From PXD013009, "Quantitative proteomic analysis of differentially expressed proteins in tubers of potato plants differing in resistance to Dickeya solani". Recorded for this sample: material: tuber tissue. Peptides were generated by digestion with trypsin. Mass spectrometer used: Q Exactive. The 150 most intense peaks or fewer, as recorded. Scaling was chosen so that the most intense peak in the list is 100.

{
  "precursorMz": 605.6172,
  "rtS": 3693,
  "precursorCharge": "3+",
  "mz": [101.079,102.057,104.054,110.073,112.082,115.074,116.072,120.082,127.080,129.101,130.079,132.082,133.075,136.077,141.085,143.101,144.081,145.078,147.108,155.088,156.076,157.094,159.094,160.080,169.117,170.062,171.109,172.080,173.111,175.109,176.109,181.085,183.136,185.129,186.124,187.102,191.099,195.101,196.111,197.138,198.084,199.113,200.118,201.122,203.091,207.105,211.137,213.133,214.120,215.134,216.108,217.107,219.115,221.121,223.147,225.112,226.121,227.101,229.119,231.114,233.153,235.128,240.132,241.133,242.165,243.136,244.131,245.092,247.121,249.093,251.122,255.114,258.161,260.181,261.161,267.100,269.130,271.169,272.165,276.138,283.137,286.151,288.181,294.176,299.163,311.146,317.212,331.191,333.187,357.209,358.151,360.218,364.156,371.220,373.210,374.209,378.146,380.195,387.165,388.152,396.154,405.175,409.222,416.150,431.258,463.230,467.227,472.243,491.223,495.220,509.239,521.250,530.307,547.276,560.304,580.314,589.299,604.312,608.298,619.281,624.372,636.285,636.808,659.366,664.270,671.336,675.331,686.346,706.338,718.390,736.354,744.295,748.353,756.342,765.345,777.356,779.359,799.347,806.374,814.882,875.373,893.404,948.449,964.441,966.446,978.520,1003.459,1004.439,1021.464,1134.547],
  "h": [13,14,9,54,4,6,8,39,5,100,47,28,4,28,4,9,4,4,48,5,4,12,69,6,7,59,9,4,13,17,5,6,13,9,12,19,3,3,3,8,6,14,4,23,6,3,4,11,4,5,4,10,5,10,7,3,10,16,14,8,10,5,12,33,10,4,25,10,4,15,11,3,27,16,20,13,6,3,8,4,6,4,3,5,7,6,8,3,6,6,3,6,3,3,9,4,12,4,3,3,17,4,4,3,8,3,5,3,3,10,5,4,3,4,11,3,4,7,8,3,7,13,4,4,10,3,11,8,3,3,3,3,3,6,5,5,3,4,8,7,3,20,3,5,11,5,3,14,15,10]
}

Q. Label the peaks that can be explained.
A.
imm(E) 102.06
imm(M) 104.05
imm(H) 110.07
y(1)-H2O 129.10
imm(W) 159.09
a(2) 258.16
internal EHI 380.20
internal EEH 396.15
y(4) 431.26
internal VEEH 495.22
internal EEHI 509.24
y(5) 560.30
y(6) 675.33
y(13)-H2O++ 756.34
y(13)++ 765.35
y(7) 806.37
y(14)++ 814.88
y(8) 893.40
y(9)-H2O 1003.46
y(9)-NH3 1004.44
y(9) 1021.46
y(10) 1134.55

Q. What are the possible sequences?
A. WVEEHIQSMDENGIK, probability 99%

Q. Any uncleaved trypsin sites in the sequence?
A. Zero missed sites.

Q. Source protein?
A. Succinate dehydrogenase assembly factor 2, mitochondrial (KY290_019013, A0ABQ7VIT4), residues 91 to 105.

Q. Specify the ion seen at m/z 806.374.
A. m/z 806.374 is due to y(7), that is, the last 7 residues (MDENGIK), charge 1+.

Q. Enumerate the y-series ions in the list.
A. y4, y5, y6, y7, y8, y9, y10, y13 and y14.